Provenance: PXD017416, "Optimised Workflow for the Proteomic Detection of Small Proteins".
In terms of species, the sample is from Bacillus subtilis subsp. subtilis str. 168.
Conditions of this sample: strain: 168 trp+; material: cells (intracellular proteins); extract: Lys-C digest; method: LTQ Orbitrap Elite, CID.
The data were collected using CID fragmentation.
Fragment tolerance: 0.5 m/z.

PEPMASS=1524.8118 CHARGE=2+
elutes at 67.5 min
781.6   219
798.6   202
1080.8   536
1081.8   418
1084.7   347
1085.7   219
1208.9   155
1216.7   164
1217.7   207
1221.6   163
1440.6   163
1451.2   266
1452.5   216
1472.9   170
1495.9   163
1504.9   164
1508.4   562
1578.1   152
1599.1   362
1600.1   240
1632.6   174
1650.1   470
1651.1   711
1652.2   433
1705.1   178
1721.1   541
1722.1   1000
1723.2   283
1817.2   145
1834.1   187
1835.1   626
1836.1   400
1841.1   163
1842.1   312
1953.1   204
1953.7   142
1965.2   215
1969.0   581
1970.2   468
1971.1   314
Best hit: [Carbamidomethyl]-NNILSQASQAMLAQANQQPQNVLQLLR
Assignment confidence: doubtful, 35%
Runners-up: none
Annotation: 781.6 = b7-NH3 | 798.6 = b7 | 1080.8 = y9 | 1081.8 = y9 isotope | 1084.7 = b10 | 1085.7 = b10 isotope | 1208.9 = y10 | 1504.9 = y13-NH3 | 1650.1 = y14 | 1721.1 = y15 | 1817.2 = y16-NH3 | 1834.1 = y16 | 1841.1 = b17 | 1965.2 = y17 | 1969.0 = b18 | 1970.2 = b18 isotope